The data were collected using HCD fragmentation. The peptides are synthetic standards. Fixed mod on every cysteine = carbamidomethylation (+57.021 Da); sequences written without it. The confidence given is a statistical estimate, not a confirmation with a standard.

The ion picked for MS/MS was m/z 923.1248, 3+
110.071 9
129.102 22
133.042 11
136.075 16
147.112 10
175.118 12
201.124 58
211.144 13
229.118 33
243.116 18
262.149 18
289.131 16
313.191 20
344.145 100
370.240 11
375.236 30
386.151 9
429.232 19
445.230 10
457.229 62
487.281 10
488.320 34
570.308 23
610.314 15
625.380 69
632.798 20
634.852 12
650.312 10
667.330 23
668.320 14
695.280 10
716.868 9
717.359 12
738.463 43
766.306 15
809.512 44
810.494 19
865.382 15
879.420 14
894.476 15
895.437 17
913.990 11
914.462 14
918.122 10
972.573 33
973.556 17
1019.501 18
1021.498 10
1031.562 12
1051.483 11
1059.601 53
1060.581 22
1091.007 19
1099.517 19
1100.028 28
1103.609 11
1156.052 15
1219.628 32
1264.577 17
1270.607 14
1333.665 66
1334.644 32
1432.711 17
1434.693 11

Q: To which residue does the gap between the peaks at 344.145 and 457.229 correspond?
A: The match is leucine or isoleucine (L/I): gap 113.084, residue mass 113.084.

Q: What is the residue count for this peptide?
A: 23 residues in total.

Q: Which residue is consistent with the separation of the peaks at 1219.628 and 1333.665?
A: The two peaks differ by 114.037; this matches asparagine (N), residue mass 114.043.

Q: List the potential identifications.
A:
1. DLDIICKYNEAVNCSYAIHLLSR [99%]

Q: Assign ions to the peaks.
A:
- imm(H), 110.071
- imm(C(cam)), 133.042
- imm(Y), 136.075
- y1, 175.118
- a2, 201.124
- b2, 229.118
- y2, 262.149
- internal CK, 289.131
- y5++, 313.191
- b3, 344.145
- y3, 375.236
- a4, 429.232
- b4, 457.229
- y4, 488.320
- b5, 570.308
- y10++, 610.314
- y5, 625.380
- b10++, 632.798
- y11++, 667.330
- b11++, 668.320
- y12++, 716.868
- y6, 738.463
- y7, 809.512
- y8, 972.573
- y17++, 1019.501
- b8, 1021.498
- y9, 1059.601
- y18-NH3++, 1091.007
- y18++, 1099.517
- y19++, 1156.052
- y10, 1219.628
- b10, 1264.577
- y11, 1333.665
- y12, 1432.711
- b12, 1434.693

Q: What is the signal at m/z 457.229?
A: m/z 457.229: b4, the first 4 residues (DLDI), charge 1+.

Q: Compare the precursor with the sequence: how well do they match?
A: Expected m/z 923.1229; deviation +2.0 ppm.

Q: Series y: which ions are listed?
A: y1, y2, y3, y4, y5, y6, y7, y8, y9, y10, y11, y12, y17, y18 and y19.

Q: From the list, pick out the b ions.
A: b2, b3, b4, b5, b8, b10, b11 and b12.